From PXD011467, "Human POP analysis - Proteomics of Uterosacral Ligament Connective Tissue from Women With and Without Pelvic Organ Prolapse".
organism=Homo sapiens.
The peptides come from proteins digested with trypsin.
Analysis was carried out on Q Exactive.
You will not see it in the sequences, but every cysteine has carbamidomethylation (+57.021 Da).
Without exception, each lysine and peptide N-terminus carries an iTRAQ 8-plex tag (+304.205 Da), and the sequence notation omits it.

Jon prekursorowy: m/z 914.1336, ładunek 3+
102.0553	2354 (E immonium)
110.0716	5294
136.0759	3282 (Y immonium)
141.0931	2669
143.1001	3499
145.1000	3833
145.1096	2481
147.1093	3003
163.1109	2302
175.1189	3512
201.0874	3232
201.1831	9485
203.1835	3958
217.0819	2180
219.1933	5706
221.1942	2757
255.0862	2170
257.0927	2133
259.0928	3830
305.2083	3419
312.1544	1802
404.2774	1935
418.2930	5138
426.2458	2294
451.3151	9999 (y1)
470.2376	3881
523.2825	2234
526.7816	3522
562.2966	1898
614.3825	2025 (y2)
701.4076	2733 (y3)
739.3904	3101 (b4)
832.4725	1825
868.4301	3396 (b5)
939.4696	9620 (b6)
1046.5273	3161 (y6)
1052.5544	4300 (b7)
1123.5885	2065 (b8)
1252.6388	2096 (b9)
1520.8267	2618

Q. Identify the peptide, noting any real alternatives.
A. TAFDEAIAELDTLSEESYK (prob. 99%)

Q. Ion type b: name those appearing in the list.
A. b4, b5, b6, b7, b8 and b9.